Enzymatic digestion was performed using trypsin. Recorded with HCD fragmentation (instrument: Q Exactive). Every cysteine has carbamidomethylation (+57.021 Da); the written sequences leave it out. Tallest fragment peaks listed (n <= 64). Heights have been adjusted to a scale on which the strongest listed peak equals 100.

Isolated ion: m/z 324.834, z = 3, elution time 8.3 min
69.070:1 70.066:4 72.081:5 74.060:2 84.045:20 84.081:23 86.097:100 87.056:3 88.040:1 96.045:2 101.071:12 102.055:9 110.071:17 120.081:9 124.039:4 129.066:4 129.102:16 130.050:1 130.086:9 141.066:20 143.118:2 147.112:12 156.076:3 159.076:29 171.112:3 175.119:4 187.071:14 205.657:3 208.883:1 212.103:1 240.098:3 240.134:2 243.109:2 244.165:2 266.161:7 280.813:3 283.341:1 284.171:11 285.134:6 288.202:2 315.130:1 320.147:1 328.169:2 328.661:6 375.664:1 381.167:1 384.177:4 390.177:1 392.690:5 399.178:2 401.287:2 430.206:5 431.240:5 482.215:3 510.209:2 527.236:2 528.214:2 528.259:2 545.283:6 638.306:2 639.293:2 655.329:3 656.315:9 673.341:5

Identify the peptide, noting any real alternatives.
LGEQNFHK, probability 99%

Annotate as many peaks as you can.
y1 2+ 74.060 | E-H2O immonium 84.045 | K-NH3 immonium 84.081 | L/I immonium 86.097 | N immonium 87.056 | Q immonium 101.071 | E immonium 102.055 | H immonium 110.071 | F immonium 120.081 | y1-H2O 129.102 | y1-NH3 130.086 | a2 143.118 | y1 147.112 | internal GE-CO 159.076 | b2 171.112 | internal GE 187.071 | internal QN 243.109 | y2-H2O 266.161 | y2 284.171 | internal FH 285.134 | internal GEQ 315.130 | y5-NH3 2+ 328.661 | internal QNF 390.177 | y6-H2O 2+ 392.690 | internal NFH 399.178 | y7 2+ 430.206 | y3 431.240 | internal QNFH 527.236 | y4-NH3 528.259 | y4 545.283 | y5-NH3 656.315 | y5 673.341

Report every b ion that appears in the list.
b2.

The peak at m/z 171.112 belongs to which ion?
The signal at m/z 171.112 corresponds to b2, namely the first 2 residues (LG), charge 1+.

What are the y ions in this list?
y1, y2, y3, y4, y5 and y7.